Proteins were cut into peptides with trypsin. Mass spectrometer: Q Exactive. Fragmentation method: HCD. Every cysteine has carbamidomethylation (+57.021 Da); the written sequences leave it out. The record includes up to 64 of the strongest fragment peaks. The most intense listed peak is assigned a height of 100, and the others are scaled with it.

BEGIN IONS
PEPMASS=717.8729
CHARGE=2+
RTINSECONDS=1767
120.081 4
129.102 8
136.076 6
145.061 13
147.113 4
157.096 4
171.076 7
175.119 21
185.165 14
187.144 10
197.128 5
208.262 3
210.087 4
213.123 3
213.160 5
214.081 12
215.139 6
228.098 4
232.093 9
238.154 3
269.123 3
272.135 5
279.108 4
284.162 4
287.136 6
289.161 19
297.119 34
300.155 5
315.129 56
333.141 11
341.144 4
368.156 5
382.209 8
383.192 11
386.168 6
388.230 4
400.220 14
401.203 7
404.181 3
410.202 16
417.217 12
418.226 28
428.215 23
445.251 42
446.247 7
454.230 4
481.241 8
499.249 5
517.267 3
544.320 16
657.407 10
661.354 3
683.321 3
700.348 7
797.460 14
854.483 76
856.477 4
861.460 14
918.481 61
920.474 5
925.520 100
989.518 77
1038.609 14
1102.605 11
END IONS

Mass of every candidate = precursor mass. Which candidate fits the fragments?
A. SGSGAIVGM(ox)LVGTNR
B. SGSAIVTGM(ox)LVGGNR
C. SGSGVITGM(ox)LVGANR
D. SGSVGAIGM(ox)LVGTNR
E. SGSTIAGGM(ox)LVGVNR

Best fit: E
Matched b and y ion counts: 4 for A, 5 for B, 5 for C, 4 for D and 13 for E.

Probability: 99%
Ion assignments:
175.119,y1
289.161,y2
388.230,y3
445.251,y4
544.320,y5
657.407,y6
861.460,y8
918.481,y9
989.518,y10
1102.605,y11
145.061,b2
232.093,b3
333.141,b4
272.135,y2-NH3
797.460,y8-CH4SO
854.483,y9-CH4SO
925.520,y10-CH4SO
1038.609,y11-CH4SO
214.081,b3-H2O
315.129,b4-H2O
428.215,b5-H2O
499.249,b6-H2O
129.102,VG-CO internal
157.096,VG internal
185.165,LV-CO internal
187.144,TI-CO internal
197.128,TI-H2O internal
213.160,LV internal
215.139,TI internal
417.217,GM(ox)LV internal